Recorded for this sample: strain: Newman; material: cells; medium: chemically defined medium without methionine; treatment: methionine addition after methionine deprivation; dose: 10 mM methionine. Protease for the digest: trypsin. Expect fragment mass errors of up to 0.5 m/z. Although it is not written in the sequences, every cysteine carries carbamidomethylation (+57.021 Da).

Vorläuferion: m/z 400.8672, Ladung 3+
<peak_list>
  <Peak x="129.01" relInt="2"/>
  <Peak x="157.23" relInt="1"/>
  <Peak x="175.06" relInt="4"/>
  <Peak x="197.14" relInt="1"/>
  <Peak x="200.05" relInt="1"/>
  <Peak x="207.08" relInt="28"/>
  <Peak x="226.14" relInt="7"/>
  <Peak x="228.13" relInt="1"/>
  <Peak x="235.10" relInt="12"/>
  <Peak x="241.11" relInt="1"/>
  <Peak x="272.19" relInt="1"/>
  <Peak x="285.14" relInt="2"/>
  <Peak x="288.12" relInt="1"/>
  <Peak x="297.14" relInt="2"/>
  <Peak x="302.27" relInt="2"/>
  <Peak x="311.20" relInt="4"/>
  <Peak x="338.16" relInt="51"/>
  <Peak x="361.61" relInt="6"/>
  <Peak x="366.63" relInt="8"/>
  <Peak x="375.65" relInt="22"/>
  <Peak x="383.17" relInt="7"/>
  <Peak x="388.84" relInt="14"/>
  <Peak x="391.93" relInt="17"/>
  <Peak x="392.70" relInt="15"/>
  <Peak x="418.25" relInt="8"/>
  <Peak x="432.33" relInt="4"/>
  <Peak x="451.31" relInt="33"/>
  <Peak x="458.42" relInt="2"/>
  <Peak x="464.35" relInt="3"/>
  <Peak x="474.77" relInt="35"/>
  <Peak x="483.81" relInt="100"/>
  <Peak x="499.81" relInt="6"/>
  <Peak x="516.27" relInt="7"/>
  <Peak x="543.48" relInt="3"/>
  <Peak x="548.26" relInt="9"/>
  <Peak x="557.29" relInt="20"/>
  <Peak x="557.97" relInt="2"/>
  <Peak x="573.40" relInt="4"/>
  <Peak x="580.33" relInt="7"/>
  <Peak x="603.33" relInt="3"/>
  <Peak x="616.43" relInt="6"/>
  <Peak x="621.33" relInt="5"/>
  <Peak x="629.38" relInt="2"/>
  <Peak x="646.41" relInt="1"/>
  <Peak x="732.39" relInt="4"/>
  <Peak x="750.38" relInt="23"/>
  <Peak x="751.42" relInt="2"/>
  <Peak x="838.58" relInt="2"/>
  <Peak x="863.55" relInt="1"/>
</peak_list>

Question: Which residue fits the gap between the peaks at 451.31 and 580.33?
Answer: The match is glutamate (E): gap 129.02, residue mass 129.04.

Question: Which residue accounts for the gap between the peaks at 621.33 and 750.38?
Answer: The step is 129.05; glutamate (E) has residue mass 129.04 and matches it.

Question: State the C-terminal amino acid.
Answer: Arginine (R)

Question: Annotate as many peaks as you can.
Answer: 175.06 (y1 +R), 338.16 (y2 +Y), 451.31 (y3 +I), 226.14 (y3++), 580.33 (y4 +E), 483.81 (y7++ +KEE), 557.29 (y8++ +F), 235.10 (b2 +SF), 621.33 (b5 +KEE), 311.20 (b5++), 750.38 (b6 +E), 375.65 (b6++), 432.33 (b7++ +I), 474.77 (y7-H2O++), 548.26 (y8-H2O++), 603.33 (b5-H2O), 732.39 (b6-H2O), 207.08 (a2), 751.42 (b6 isotope)

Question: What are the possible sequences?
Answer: SFKEEEIYR - very strong

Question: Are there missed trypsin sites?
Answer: The count is 1, after K3.

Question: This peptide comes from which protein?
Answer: Glucose-6-phosphate 1-dehydrogenase (zwf, A0A0H3KGM7), residues 171 to 179.

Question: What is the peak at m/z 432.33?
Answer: m/z 432.33 = b7++; the first 7 residues (SFKEEEI), charge 2+.